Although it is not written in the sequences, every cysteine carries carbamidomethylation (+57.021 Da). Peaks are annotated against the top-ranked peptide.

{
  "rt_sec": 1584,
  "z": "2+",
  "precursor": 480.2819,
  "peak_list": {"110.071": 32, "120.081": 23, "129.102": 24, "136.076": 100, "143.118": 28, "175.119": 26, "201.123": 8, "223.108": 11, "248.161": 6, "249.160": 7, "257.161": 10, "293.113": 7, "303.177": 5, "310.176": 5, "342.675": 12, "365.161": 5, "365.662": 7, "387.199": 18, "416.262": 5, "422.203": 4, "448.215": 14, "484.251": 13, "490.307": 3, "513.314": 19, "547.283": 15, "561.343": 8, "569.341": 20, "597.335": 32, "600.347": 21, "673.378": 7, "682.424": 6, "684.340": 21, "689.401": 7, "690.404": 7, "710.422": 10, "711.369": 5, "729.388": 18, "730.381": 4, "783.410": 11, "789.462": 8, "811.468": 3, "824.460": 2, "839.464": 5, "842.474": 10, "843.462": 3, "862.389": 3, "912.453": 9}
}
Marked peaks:
mz,ion
175.119,y(1)
257.161,b(2)
303.177,y(2)
416.262,y(3)
Proposed peptide: KQMRLQR (0.90)
Molecular formula: C39H74N16O10S | Species: Homo sapiens | Observed mass: 958.549 Da | Order not fixed by the main ion series: K1-Q2, M3-R4

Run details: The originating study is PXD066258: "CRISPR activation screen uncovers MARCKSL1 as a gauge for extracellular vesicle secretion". Species sampled: Homo sapiens. The study asks how cells balance plasma membrane budding and late endosome fusion in extracellular vesicle release, following up a CRISPRa screen that identified MARCKSL1 as a regulator of CD63 surface display. These runs are gel bands from TurboID proximity biotinylation pull-downs used to find MARCKSL1 interaction partners in human cells. TurboID streptavidin pull-down gel bands; reduction, alkylation, in-gel trypsin digestion. For digestion, trypsin was used. Tandem mass spectra were obtained by HCD.